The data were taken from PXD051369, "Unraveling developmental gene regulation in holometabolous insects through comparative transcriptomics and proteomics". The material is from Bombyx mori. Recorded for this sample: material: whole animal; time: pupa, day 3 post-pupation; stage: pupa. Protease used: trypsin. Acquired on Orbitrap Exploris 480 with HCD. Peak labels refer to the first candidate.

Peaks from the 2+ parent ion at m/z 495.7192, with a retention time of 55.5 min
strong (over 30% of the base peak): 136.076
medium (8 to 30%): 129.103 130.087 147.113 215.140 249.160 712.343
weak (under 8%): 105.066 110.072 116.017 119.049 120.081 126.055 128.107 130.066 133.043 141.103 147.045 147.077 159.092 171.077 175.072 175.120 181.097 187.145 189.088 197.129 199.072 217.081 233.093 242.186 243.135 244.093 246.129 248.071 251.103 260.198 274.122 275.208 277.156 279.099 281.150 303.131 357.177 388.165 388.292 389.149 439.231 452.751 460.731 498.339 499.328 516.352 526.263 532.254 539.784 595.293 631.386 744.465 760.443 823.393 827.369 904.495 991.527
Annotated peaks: 175.120 [y1 +R]; 439.231 [y3 +YT]; 526.263 [y4 +S]; 712.343 [y5 +W]; 827.369 [y6 +D]; 279.099 [b2 +YD]; 251.103 [a2]; 389.149 [DWS internal]; 136.076 [imm. Y]; 159.092 [imm. W]
Peptide: YDWSYTR - very strong
PTMs: none
Chemical formula: C46H59N11O14
Precursor error: -0.5 ppm
Intensity explained: 38%
Bond coverage: 5 of 6
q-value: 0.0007
Precursor neutral mass: 989.424 Da
Likely interfering peptide: YLESSC[Carbamidomethyl]LDQLKK [z=3] - 147.113 [y1]; 275.208 [y2]; 277.156 [b2]; 388.292 [y3]; 516.352 [y4]; 744.465 [y6]; 904.495 [y7]; 991.527 [y8]